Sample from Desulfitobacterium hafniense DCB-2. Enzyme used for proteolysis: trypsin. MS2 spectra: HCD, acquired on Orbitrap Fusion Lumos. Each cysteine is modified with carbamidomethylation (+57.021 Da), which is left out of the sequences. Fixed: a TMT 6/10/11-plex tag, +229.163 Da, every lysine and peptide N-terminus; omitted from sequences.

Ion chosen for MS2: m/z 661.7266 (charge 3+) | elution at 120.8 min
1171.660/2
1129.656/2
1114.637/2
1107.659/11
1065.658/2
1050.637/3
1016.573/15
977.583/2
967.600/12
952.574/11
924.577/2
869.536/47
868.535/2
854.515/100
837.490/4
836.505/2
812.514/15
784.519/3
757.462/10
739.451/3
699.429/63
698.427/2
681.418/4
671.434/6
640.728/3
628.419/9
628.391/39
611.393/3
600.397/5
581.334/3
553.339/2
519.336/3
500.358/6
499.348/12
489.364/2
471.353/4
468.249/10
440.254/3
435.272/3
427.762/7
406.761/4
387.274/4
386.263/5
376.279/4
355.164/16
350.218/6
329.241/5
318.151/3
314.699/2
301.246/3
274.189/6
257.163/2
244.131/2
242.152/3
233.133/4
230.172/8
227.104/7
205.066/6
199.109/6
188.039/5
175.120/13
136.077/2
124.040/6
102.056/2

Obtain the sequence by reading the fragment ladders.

Precursor (3+) at m/z 661.7266: neutral mass 1982.158 Da.

From the C-terminus, the y series, with water plus one proton (19.018) as its origin:
y1 175.120: +156.102 = R
y2 274.189: +99.069 = V
y3 387.274: +113.085 = L/I
y4 500.358: +113.084 = L/I
y5 628.419: +128.061 = Q
y6 757.462: +129.043 = E
y7 854.515: +97.053 = P
y8 967.600: +113.085 = L/I
y9 1114.637: +147.037 = M(+15.99)
y10 1171.660: +57.023 = G
The gap from the last y ion to the whole peptide (MH+) is 811.51, which corresponds to a gap, not read here

Series: b; read from: N-terminus; start: a proton (1.007):
b1 329.241: +328.234 = V with the terminal +229.16
b2 386.263: +57.022 = G
b3 499.348: +113.085 = L/I
b4 628.391: +129.043 = E
b5 699.429: +71.038 = A
b6 812.514: +113.085 = L/I
b7 869.536: +57.022 = G
b8 1016.573: +147.037 = M(+15.99)
b9 1129.656: +113.083 = L/I

This spectrum was matched to VGLEALGM[Oxidation]LPEQLIVR, which has a computed mass of 1982.144 Da. The steps do not tell L from I, so the letters chosen there are not shown by the ladders.

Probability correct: 99%
Peak annotations:
m/z 854.52: y7
m/z 699.43: b5
m/z 869.54: b7
m/z 628.39: b4
m/z 355.16: internal PEQ
m/z 1016.57: b8
m/z 812.51: b6
m/z 175.12: y1
m/z 499.35: b3
m/z 967.60: y8
m/z 952.57: b8-64
m/z 1107.66: y10-64
m/z 757.46: y6
m/z 468.25: internal LPEQ
m/z 628.42: y5
m/z 230.17: whole tag
m/z 427.76: y7^2
m/z 227.10: internal PE
m/z 205.07: internal GM[Oxidation]
m/z 500.36: y4
m/z 199.11: internal PE-28
m/z 671.43: a5
m/z 274.19: y2
m/z 386.26: b2
m/z 600.40: a4
m/z 329.24: b1
m/z 837.49: y7-17
m/z 681.42: b5-18
m/z 387.27: y3
m/z 471.35: a3
m/z 581.33: internal PEQLI
m/z 301.25: a1
m/z 784.52: a6
m/z 318.15: internal LGM[Oxidation]
m/z 242.15: internal QL
m/z 1050.64: y9-64
m/z 611.39: y5-17
m/z 739.45: y6-18
m/z 1171.66: y10
m/z 1129.66: b9
m/z 257.16: y2-17
m/z 1065.66: b9-64
m/z 102.06: E immonium
m/z 1114.64: y9
m/z 836.51: y7-18